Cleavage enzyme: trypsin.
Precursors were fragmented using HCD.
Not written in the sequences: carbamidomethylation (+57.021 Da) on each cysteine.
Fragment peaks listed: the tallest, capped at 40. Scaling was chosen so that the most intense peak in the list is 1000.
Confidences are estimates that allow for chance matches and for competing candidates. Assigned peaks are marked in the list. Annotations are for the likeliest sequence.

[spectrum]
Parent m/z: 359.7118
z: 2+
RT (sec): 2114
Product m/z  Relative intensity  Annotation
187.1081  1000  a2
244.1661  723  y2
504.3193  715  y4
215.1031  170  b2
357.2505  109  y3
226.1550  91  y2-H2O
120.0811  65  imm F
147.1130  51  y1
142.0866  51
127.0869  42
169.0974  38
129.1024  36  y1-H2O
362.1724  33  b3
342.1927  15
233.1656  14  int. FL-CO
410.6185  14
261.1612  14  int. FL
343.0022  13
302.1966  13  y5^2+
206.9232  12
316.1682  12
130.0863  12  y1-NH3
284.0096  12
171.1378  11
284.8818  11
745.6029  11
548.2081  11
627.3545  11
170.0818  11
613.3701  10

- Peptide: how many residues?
  Length: 6 residues.

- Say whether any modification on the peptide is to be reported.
  No, there is none to report.

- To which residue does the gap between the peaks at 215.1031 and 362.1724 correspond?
  The step is 147.0693; phenylalanine (F) has residue mass 147.0684 and matches it.

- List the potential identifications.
  #1 DVFLPK	85%
#2 DVFIPK	15%
These differ only by I and L, which have the same mass.

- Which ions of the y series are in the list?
  y1, y2, y3, y4 and y5.

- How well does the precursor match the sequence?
  A theoretical m/z of 359.7103 puts the error at +4.1 ppm.

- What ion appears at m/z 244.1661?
  m/z 244.1661 is due to y2, that is, the last 2 residues (PK), charge 1+.